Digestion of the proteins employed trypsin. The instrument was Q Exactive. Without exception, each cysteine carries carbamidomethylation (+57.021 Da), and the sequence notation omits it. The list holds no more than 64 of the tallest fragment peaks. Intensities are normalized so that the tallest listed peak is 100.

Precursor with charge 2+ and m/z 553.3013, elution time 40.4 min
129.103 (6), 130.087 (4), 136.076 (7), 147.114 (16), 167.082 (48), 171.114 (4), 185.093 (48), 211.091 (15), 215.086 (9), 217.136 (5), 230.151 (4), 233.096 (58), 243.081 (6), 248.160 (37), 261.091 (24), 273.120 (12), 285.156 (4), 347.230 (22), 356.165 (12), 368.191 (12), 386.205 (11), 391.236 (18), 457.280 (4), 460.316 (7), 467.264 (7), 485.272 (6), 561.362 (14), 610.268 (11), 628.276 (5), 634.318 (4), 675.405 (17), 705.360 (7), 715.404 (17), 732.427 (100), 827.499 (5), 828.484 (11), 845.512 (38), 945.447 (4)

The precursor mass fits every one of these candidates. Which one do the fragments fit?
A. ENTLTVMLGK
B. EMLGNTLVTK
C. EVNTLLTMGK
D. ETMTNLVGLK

B fits best. Counting the matched b and y ions gives 1 for A, 9 for B, 1 for C and 1 for D.

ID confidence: 0.99
Annotated peaks: 147.114 y(1), 248.160 y(2), 347.230 y(3), 460.316 y(4), 561.362 y(5), 675.405 y(6), 732.427 y(7), 845.512 y(8), 261.091 b(2), 129.103 y(1)-H2O, 130.087 y(1)-NH3, 230.151 y(2)-H2O, 715.404 y(7)-NH3, 827.499 y(8)-H2O, 828.484 y(8)-NH3, 243.081 b(2)-H2O, 356.165 b(3)-H2O, 628.276 b(6)-H2O, 233.096 a(2), 171.114 internal-LG, 273.120 internal-GNT, 285.156 internal-LGN, 386.205 internal-LGNT